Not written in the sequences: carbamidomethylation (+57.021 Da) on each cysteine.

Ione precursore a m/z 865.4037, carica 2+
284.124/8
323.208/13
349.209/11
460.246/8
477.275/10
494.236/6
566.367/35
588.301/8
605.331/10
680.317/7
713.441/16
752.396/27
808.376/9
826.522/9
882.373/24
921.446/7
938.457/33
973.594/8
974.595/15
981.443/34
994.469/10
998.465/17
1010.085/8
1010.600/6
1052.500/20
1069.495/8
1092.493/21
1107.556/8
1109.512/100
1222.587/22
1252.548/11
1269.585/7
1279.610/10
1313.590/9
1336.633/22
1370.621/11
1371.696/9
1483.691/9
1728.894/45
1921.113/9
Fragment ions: 882.373 b7; 981.443 b8 +V; 1109.512 b9 +Q; 1222.587 b10 +L; 1279.610 b11 +G; 1336.633 b12 +G; 1483.691 b13 +F; 284.124 b3-H2O; 494.236 int. QHEV
Putative peptide: DSVWQHEVQLGGFGNG [high]
PTMs: none; Formula: C76H108N22O25; Calculated monoisotopic mass: 1728.7856 Da; Intensity explained: 36%; Measured neutral mass: 1728.793 Da; Order not fixed by the main ion series: D1-E7, G14-G16

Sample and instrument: This sample is of Sordaria macrospora origin. Experimental condition: material: mycelium; medium: biomalt maize medium (BMM), liquid; time: 3 days growth; extract: anti-TagRFP-T pulldown, in-gel tryptic digest. The peptides come from proteins digested with trypsin. Spectra were acquired on Q Exactive HF. Where isotope peaks gave a fragment's charge, it was converted to its singly charged m/z.